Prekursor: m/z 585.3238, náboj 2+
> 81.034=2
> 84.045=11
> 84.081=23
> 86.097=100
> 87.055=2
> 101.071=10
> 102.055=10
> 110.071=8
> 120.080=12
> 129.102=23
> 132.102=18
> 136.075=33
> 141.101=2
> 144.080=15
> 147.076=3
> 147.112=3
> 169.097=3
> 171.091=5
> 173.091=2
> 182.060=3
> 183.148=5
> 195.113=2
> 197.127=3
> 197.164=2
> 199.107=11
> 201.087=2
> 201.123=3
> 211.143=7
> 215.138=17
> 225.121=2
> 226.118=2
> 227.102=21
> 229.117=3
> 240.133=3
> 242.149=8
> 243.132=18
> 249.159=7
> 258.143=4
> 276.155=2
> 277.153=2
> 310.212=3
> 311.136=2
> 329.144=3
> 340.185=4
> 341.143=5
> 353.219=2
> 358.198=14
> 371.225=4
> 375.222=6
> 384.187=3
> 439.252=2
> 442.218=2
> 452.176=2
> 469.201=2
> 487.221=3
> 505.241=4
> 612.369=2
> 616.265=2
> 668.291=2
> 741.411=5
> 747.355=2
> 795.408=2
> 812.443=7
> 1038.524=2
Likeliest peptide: KEILQEAPEL (very high, 99%)
Mods: none
Elemental formula: C52H88N12O18
Monoisotopic mass: 1168.6340 Da
Matched intensity: 48%
From protein: Protein prune homolog 2 (PRUNE2, Q8WUY3)
Protein positions: 150-159
Assigned peaks:
imm E-H2O: 84.045
imm K-NH3: 84.081
imm L/I: 86.097
imm Q: 101.071
imm E: 102.055
y1: 132.102
b2-H2O: 240.133
y2-H2O: 243.132
b2: 258.143
int. QEA-H2O: 311.136
int. QEA: 329.144
y3-H2O: 340.185
b3-H2O: 353.219
y3: 358.198
b3: 371.225
b5: 612.369
b6: 741.411
b7: 812.443

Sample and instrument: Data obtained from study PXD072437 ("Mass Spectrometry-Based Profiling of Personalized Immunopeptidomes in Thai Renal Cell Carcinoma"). Sampled organism(s): Homo sapiens. The peptides were measured without protease digestion. Acquisition was done on Q Exactive HF.